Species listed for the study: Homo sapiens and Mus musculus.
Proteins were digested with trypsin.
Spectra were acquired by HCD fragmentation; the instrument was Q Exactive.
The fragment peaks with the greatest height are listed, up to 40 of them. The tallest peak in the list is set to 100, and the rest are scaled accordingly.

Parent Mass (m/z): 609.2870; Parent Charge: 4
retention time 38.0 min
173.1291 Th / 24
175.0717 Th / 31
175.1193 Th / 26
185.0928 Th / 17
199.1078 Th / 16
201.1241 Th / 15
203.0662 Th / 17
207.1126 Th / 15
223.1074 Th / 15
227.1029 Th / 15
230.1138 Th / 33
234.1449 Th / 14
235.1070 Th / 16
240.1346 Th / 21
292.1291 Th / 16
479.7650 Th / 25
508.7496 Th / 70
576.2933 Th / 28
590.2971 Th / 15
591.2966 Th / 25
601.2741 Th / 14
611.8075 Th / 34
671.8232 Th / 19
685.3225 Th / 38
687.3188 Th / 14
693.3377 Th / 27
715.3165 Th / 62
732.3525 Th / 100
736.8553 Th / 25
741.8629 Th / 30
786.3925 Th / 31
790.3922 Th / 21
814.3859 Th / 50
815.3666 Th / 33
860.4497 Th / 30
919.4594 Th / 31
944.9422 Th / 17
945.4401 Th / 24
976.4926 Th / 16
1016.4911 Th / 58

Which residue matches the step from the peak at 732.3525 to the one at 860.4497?
Gap 128.0972: lysine (K), residue mass 128.0950.

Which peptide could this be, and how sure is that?
DSGGKTPGDFSYAYQKPEETTR [99%]

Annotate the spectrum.
y6 732.3525, y10²⁺ 611.8075, a2 175.0717, y7 860.4497, y9²⁺ 576.2933, y11²⁺ 693.3377, y1 175.1193, y12²⁺ 736.8553, y16²⁺+i 945.4401, b2 203.0662, y16²⁺ 944.9422, b5²⁺ 223.1074

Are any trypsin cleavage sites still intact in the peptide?
1, located after K5.

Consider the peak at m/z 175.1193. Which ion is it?
m/z 175.1193 is y1: the last residue (R), charge 1+.